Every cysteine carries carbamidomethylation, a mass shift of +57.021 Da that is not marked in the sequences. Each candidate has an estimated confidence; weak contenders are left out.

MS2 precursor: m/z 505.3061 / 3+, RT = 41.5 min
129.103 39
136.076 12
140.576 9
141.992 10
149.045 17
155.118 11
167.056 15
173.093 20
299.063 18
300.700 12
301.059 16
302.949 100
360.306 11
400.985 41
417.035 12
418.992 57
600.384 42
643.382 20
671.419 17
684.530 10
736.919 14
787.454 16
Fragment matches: 600.384 (y5); 300.700 (y5²⁺); 671.419 (y6 +A); 643.382 (b6)
Interpretation: KILSNSSLAPSKLR (confidence 0.60)
Neutral mass: 1512.896 Da

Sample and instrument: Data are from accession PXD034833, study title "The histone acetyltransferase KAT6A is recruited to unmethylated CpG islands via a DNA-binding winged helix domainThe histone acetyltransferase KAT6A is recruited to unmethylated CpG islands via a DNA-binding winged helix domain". The biological material was derived from Homo sapiens. Experimental condition: strain: HEK293; material: cells; extract: FLAG immunoprecipitation. Digest: trypsin. The fragmentation method was HCD, and the measurements were made on Q Exactive HF.